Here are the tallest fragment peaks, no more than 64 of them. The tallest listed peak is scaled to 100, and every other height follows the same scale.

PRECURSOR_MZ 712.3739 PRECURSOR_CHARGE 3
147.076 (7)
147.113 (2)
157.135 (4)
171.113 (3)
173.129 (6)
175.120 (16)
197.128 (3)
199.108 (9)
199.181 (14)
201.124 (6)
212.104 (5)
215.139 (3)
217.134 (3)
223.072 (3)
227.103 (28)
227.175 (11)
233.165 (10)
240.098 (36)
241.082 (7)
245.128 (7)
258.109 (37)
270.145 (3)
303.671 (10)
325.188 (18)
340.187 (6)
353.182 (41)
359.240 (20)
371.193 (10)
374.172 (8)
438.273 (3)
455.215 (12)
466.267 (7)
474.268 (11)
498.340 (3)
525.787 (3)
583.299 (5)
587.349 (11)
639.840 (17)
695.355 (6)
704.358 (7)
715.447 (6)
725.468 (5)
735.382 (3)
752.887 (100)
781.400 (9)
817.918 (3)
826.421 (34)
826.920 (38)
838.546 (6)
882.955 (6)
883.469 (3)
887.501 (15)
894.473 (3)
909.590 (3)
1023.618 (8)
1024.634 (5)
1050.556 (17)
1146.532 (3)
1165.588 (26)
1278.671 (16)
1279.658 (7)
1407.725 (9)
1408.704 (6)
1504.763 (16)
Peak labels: y1 at 175.120; y3 at 359.240; y4 at 474.268; y5 at 587.349; y6 at 715.447; y7 at 887.501; y8 at 1050.556; y8^2 at 525.787; y9 at 1165.588; y9^2 at 583.299; y10 at 1278.671; y10^2 at 639.840; y11 at 1407.725; y11^2 at 704.358; y12 at 1504.763; y12^2 at 752.887; y13^2 at 826.421; y14^2 at 882.955; b2 at 258.109; b3 at 371.193; y11-18^2 at 695.355; y13-17^2 at 817.918; b2-18 at 240.098; b2-17 at 241.082; b3-18 at 353.182; b4-18 at 466.267; internal PE-28 at 199.108; internal II-28 at 199.181; internal FP-28 at 217.134; internal PE at 227.103; internal II at 227.175; internal FP at 245.128; internal PEI at 340.187; internal FPE at 374.172; internal PEID at 455.215; y13^2 iso1 at 826.920
Candidates:
* EQIIFPEIDYD[+57.0215]KIDALR [good, 90%]
Bond coverage: 14 of 16 | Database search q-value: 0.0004

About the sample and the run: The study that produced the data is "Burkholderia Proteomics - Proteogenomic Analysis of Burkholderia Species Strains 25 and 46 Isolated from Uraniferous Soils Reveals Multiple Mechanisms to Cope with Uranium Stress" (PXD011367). The sample originates from Burkholderia sp. H5.7(2011). Recorded for this sample: strain: SRS-46; genome: SAMN08567954; material: cells; treatment: uranyl nitrate; dose: 1000 µM uranium; time: 1 day; medium: 4 M medium with 0.04% yeast extract. Digest: trypsin. Mass spectrometer used: Q Exactive.